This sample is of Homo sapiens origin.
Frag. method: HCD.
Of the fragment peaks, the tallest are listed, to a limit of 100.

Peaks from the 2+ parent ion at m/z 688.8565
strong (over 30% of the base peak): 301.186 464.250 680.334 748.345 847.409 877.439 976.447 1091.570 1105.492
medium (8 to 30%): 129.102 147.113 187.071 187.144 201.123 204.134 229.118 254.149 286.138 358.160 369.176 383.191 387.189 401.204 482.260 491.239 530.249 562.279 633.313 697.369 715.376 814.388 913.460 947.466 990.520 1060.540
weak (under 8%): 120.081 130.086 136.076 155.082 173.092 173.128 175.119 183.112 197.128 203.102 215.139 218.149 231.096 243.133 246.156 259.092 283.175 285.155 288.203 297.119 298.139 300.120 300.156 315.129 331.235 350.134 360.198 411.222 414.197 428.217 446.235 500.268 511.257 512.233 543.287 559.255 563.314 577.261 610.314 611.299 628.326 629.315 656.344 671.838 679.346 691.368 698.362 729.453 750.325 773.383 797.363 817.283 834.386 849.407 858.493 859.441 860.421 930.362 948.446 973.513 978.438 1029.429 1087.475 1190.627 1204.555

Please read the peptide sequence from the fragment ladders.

From precursor m/z 688.8565 and charge 2+, the neutral mass comes to 1375.698 Da.

y ions, from the C-terminus, starting at water plus a proton (19.018):
y1 147.113: +128.095 = K
y2 204.134: +57.021 = G
y3 301.186: +97.052 = P
y4 464.250: +163.064 = Y
y5 563.314: +99.064 = V
y6 691.368: +128.054 = Q
y? 877.439: +186.071 = a gap that fits W, or A + D, or E + G (order open)
y? 990.520: +113.081 = L/I
y? 1091.570: +101.050 = T
y? 1190.627: +99.057 = V
Remainder from the last y ion to MH+: 186.08 = a gap that fits W, or A + D, or E + G (order open)

b series, N-terminal end first, starting from the mass of a proton (1.007):
b? 187.071: +186.064 = a gap that fits W, or A + D, or E + G (order open)
b? 286.138: +99.067 = V
b? 387.189: +101.051 = T
b? 500.268: +113.079 = L/I
b? 629.315: +129.047 = E
b? 814.388: +185.073 = a gap that fits A + N, or G + Q (order open)
b? 913.460: +99.072 = V

From b 629.315, y 691.368 and the neutral mass: 57.03 = G

Reading, N- to C-terminus: [186.064]VTLEGQVYPGK (unresolved stretches are given as masses). Read L as L or I.

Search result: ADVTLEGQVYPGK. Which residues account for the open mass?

Gap 186.064 -> AD (186.064)
Peptide mass: 1375.698 Da (calculated).

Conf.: confident
Labelled peaks: y1-H2O = 129.102, y1-NH3 = 130.086, Y immonium = 136.076, y1 = 147.113, int PG = 155.082, int VT-CO = 173.128, int VT-H2O = 183.112, b2 = 187.071, int TL-CO = 187.144, int TL-H2O = 197.128, int VT = 201.123, y2 = 204.134, int TL = 215.139, int LE = 243.133, y3-H2O = 283.175, int GQV = 285.155, b3 = 286.138, int EGQ-H2O = 297.119, int LEG = 300.156, y3 = 301.186, int EGQ = 315.129, b4-H2O = 369.176, b4 = 387.189, int TLEG = 401.204, int EGQV = 414.197, y4 = 464.250, b5-H2O = 482.260, b5 = 500.268, y5 = 563.314, b6-H2O = 611.299, b6 = 629.315, parent-NH3²⁺ = 680.334, y6 = 691.368, b8-NH3 = 797.363, b8 = 814.388, y8-H2O = 859.441, y8-NH3 = 860.421, y8 = 877.439, b9 = 913.460, y9 = 990.520, y10 = 1091.570, y11 = 1190.627